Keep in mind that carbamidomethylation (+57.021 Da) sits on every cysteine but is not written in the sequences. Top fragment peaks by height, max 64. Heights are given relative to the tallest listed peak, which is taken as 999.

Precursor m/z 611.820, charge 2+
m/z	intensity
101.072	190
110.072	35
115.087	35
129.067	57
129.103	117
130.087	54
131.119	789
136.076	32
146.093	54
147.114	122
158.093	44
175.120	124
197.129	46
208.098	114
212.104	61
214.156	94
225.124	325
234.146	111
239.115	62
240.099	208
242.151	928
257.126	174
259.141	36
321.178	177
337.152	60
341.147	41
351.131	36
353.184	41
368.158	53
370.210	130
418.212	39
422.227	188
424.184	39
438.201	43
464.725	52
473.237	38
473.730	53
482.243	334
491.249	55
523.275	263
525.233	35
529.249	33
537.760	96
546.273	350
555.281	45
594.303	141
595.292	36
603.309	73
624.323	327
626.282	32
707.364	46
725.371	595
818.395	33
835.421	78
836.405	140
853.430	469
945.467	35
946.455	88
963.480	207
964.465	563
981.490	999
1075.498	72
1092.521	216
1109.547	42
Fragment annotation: y1 = 147.114, y2 = 234.146, y3 = 321.178, y4 = 422.227, y5 = 523.275, y6 = 624.323, y7 = 725.371, y8 = 853.430, y9 = 981.490, y9++ = 491.249, y10 = 1109.547, y10++ = 555.281, b2 = 242.151, b3 = 370.210, y1-H2O = 129.103, y1-NH3 = 130.087, y7-H2O = 707.364, y8-H2O = 835.421, y8-NH3 = 836.405, y8-H2O++ = 418.212, y9-H2O = 963.480, y9-NH3 = 964.465, y9-H2O++ = 482.243, y10-NH3 = 1092.521, y10-H2O++ = 546.273, b2-NH3 = 225.124, b3-NH3 = 353.184, a2 = 214.156, precursor-NH3++ = 603.309, internal-QQ = 257.126, immonium Q = 101.072
Possible sequences: {"LQQQTTTTSSK": "almost certain"}
Modifications: none | Calculated monoisotopic mass: 1221.6201 Da | Matched intensity: 73% | Protein's organism: Homo sapiens

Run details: The sample derives from Homo sapiens. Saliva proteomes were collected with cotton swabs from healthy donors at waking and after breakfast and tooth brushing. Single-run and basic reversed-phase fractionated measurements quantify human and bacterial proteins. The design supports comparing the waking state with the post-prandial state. Sample conditions: material: saliva; clinical group: healthy; fraction: 4. Acquired with HCD fragmentation.